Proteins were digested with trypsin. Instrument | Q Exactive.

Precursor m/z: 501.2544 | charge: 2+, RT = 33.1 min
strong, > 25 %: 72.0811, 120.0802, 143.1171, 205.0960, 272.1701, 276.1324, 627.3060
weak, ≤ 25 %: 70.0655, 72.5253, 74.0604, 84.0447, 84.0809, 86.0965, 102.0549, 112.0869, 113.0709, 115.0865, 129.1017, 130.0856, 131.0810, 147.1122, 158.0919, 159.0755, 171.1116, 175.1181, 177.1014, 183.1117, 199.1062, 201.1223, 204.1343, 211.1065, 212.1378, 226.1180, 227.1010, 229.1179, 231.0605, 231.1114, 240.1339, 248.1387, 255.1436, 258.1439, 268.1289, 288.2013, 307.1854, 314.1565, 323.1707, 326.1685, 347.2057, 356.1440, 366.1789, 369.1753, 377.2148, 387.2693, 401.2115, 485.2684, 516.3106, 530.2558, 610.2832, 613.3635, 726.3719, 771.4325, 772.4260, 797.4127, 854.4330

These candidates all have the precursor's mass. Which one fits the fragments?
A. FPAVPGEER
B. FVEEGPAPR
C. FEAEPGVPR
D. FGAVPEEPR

D

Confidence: 99%
Marked peaks:
70.07  Imm-P
72.08  Imm-V
84.04  Imm-E-H2O
102.05  Imm-E
112.09  Imm-R-NH3
120.08  Imm-F
143.12  int(AV-CO)
158.09  y1-NH3
171.11  int(AV)
175.12  y1
177.10  a2
199.11  int(PE-CO)
205.10  b2
227.10  int(PE)
248.14  a3
255.14  y2-NH3
272.17  y2
276.13  b3
314.16  y5²⁺
326.17  int(VPE)
356.14  int(PEE)
401.21  y3
530.26  y4
610.28  y5-NH3
627.31  y5
726.37  y6
797.41  y7
854.43  y8